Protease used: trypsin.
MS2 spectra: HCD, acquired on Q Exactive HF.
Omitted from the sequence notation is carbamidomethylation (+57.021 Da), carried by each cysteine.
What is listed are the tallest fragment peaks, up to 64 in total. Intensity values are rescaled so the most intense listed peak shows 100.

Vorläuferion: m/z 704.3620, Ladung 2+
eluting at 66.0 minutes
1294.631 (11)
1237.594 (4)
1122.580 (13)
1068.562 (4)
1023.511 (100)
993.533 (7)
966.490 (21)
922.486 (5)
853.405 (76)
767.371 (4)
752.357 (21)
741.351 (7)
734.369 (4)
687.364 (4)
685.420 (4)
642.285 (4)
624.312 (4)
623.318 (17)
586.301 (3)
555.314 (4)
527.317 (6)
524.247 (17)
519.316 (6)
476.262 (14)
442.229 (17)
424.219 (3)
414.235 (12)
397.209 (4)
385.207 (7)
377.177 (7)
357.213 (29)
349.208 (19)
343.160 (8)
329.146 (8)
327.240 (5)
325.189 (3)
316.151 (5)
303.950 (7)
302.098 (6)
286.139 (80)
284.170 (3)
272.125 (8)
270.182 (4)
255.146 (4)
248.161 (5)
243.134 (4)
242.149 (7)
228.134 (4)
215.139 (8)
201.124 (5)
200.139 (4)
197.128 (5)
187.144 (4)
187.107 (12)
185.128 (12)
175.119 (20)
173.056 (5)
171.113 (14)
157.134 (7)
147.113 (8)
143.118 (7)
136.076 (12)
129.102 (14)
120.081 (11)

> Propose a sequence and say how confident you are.
1) LGDVGITEVFSDR 99%

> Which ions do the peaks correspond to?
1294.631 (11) y12+
1237.594 (4) ?
1122.580 (13) y10+
1068.562 (4) ?
1023.511 (100) y9+
993.533 (7) ?
966.490 (21) y8+
922.486 (5) ?
853.405 (76) y7+
767.371 (4) ?
752.357 (21) y6+
741.351 (7) ?
734.369 (4) ?
687.364 (4) ?
685.420 (4) ?
642.285 (4) ?
624.312 (4) ?
623.318 (17) y5+
586.301 (3) ?
555.314 (4) b6+
527.317 (6) a6+
524.247 (17) y4+
519.316 (6) ?
476.262 (14) ?
442.229 (17) b5+
424.219 (3) b5-H2O+
414.235 (12) a5+
397.209 (4) ?
385.207 (7) b4+
377.177 (7) y3+
357.213 (29) a4+
349.208 (19) ?
343.160 (8) ?
329.146 (8) int(GDVG)
327.240 (5) ?
325.189 (3) ?
316.151 (5) ?
303.950 (7) ?
302.098 (6) ?
286.139 (80) b3+
284.170 (3) ?
272.125 (8) int(GDV)
270.182 (4) int(VGI)
255.146 (4) ?
248.161 (5) ?
243.134 (4) ?
242.149 (7) ?
228.134 (4) ?
215.139 (8) int(IT)
201.124 (5) ?
200.139 (4) ?
197.128 (5) int(IT-H2O)
187.144 (4) int(IT-CO)
187.107 (12) ?
185.128 (12) ?
175.119 (20) y1+
173.056 (5) int(GD)
171.113 (14) b2+
157.134 (7) ?
147.113 (8) ?
143.118 (7) a2+
136.076 (12) ?
129.102 (14) ?
120.081 (11) immonium F